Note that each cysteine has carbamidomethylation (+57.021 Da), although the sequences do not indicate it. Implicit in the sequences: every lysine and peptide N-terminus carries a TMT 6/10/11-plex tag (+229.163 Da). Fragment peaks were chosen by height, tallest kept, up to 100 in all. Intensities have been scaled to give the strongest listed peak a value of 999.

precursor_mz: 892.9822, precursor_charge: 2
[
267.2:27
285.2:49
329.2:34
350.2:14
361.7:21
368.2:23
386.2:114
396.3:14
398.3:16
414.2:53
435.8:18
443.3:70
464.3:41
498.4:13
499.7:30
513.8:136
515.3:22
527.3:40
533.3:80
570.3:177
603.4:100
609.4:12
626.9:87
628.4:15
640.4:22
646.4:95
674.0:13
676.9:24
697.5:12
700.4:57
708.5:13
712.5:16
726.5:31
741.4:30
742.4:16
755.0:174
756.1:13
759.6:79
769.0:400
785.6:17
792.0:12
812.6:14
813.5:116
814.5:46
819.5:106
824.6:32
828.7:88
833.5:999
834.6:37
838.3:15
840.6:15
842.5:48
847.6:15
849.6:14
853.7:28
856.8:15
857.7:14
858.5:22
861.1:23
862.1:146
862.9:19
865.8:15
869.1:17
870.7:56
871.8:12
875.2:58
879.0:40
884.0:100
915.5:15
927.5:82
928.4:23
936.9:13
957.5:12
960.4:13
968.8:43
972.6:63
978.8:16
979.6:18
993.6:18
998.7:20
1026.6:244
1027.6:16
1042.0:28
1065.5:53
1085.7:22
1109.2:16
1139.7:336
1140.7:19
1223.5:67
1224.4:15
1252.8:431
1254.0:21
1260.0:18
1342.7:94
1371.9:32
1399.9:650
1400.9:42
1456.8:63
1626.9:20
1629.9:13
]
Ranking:
  VNPCIGGVILFHET | 0.99
Modifications: only the fixed ones; Molecular formula: C78[13C]4H130N19[15N]O22S; Precursor error: +0.3 ppm; Intensity explained: 65%; Bonds covered: 11 of 13; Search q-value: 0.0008; From protein: Fructose-bisphosphate aldolase A (ALDOA, P04075); Protein positions: 70-83; Observed mass: 1783.950 Da; Cleavage: one end was not made by the enzyme; Stretches of unproven order: P3-C4
Assignments: 386.2: y3+, 533.3: y4+, 646.4: y5+, 759.6: y6+, 858.5: y7+, 972.6: y9+, 1085.7: y10+, 1342.7: y12+, 1456.8: y13+, 329.2: b1+, 443.3: b2+, 700.4: b4+, 813.5: b5+, 927.5: b7+, 1026.6: b8+, 1139.7: b9+, 1252.8: b10+, 1399.9: b11+, 769.0: b12++, 833.5: b13++, 368.2: y3-H2O+, 515.3: y4-H2O+, 741.4: y6-H2O+, 842.5: a6+, 1371.9: a11+, 884.0: p-H2O++, 742.4: y6-H2O+ isotope, 814.5: b5+ isotope, 928.4: b7+ isotope, 1027.6: b8+ isotope, 1140.7: b9+ isotope, 1254.0: b10+ isotope, 1400.9: b11+ isotope

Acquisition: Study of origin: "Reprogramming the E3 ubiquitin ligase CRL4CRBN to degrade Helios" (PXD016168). Origin (species): Homo sapiens. Recorded for this sample: run type: fraction series; strain: Jurkat; material: cells; health: T-cell acute lymphoblastic leukemia cell line; time: 4 hours; tmt channels: vehicle (DMSO) x3, ALV1 1 µM, ALV2 1 µM; fraction: 23. The digest was prepared with trypsin. The instrument in this experiment was Orbitrap Fusion Lumos; ions were fragmented by CID. MS2 resolution: low (0.5 m/z tolerance).